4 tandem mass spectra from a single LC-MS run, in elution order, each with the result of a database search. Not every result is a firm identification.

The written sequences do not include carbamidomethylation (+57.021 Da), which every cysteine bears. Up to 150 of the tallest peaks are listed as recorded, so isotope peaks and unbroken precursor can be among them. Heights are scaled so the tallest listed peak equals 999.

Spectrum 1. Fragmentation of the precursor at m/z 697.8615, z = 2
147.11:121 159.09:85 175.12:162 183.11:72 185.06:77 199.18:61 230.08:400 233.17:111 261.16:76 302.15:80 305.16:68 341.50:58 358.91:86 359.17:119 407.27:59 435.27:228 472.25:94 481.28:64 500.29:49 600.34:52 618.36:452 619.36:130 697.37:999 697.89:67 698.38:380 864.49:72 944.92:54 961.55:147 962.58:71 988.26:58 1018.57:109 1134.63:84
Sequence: unassigned

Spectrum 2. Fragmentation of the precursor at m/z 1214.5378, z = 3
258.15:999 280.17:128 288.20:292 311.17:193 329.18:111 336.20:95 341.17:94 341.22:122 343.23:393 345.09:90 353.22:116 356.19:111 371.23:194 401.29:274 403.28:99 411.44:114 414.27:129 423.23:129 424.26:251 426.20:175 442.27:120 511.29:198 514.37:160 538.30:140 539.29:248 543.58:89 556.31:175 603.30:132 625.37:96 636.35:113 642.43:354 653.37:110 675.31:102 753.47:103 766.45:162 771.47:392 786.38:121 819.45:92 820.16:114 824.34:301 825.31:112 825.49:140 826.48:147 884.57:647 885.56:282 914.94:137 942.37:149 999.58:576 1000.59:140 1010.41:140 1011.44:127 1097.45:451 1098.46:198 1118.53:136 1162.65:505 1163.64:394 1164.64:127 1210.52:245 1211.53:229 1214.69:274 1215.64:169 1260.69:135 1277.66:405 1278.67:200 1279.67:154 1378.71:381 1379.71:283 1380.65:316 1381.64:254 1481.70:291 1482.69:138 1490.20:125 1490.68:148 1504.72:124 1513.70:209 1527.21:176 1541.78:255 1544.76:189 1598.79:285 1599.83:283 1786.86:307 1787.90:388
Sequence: DSCQGDSGGPHVTEVEGTSFLTGIISWGEECAMK, 0.60
Peak annotations: 345.09 (b3-H2O); 824.34 (y7); 914.94 (y16 2+); 942.37 (b19-NH3 2+); 1010.41 (y8); 1097.45 (y9); 1098.46 (y9 M+1); 1210.52 (y10); 1211.53 (y10 M+1); 1380.65 (y12); 1381.64 (y12 M+1); 1481.70 (y13); 1482.69 (y13 M+1); 1490.20 (y28 2+)

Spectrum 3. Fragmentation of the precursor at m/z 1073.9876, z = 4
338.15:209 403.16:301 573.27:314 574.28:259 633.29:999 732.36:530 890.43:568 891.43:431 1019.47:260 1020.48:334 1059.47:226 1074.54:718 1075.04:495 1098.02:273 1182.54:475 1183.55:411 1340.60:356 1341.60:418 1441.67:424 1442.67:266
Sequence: unidentified

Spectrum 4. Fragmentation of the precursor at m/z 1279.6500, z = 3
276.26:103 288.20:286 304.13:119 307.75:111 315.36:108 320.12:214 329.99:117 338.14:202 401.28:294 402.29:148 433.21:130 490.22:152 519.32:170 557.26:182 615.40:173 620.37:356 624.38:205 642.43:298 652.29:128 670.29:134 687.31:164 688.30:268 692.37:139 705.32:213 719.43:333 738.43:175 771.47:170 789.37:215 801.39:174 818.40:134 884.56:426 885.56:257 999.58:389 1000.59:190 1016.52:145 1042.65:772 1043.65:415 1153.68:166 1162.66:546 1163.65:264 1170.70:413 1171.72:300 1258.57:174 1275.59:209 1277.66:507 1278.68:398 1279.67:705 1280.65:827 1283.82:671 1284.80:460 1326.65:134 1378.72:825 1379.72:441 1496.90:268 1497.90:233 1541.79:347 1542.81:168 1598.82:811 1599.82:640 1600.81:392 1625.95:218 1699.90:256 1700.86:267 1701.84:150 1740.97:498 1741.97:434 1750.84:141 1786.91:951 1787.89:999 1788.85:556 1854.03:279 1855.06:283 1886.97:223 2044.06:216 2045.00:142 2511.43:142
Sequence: no reliable match
Some peaks fit a peptide that may have been co-isolated: TGTISNMIDENVIQPLLVTSTAIK (2+, m/z 1279.69): 519.32 (y5); 620.37 (y6); 705.32 (b7); 719.43 (y7); 818.40 (b8); 1042.65 (y10); 1275.59 (b12); 1496.90 (y14); 1625.95 (y15); 1740.97 (y16)

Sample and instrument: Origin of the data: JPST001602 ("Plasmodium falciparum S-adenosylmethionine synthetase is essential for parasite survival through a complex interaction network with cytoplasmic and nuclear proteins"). Biotin labelling (50 µM); streptavidin bead enrichment; SP3 tryptic digestion; nanoLC on HSS-T3 C18 with a 40-min gradient; Orbitrap Exploris 480 positive-mode DDA Top10; label-free quantification in MaxQuant; three technical replicates. Sample conditions: organism: Plasmodium falciparum; strain: NF54; extract: streptavidin pull-down of biotinylated proteins; method: nanoLC-MS/MS Orbitrap Exploris 480 DDA positive mode. The digest was prepared with trypsin. Fragmentation = HCD.